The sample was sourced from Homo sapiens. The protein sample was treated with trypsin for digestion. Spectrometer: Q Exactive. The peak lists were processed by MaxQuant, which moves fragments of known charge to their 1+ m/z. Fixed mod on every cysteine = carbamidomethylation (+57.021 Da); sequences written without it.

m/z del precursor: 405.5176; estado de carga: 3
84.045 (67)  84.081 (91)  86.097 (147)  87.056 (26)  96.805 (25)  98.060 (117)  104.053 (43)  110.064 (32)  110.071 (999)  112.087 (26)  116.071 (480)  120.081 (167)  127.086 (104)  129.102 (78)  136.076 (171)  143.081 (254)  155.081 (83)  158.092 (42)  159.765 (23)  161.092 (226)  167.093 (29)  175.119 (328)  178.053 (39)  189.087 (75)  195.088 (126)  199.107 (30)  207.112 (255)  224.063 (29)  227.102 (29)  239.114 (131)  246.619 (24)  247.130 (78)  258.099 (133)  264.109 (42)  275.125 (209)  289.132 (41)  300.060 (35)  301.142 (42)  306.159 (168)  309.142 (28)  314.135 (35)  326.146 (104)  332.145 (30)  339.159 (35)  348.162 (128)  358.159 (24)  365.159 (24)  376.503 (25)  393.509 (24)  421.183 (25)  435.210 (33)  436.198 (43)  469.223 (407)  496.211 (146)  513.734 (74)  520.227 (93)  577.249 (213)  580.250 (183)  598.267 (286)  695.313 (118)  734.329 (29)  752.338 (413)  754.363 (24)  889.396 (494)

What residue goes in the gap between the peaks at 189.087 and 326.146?
A residue mass of 137.059, that of histidine (H), matches the observed gap of 137.059.

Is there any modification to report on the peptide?
None.

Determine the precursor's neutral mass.
1213.531 Da, where the mass equals 3 times (m/z − 1.00728).

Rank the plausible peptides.
STHHGPEYMR (0.99)

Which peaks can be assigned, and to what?
84.045 imm E-H2O; 104.053 imm M; 110.071 imm H; 112.087 imm R-NH3; 127.086 GP-CO internal; 136.076 imm Y; 155.081 GP internal; 158.092 y1-NH3; 161.092 a2; 167.093 HG-CO internal; 175.119 y1; 189.087 b2; 195.088 HG internal; 199.107 PE-CO internal; 227.102 PE internal; 239.114 TH internal; 247.130 HH-CO internal; 275.125 HH internal; 289.132 y2-NH3; 306.159 y2; 309.142 b6++; 326.146 b3; 332.145 HHG internal; 339.159 y5-H2O++; 348.162 y5++; 376.503 y9+++; 421.183 HGPE internal; 436.198 y7-H2O++; 469.223 y3; 513.734 y8++; 520.227 b5; 580.250 y4-H2O; 598.267 y4; 695.313 y5; 734.329 y6-H2O; 752.338 y6; 889.396 y7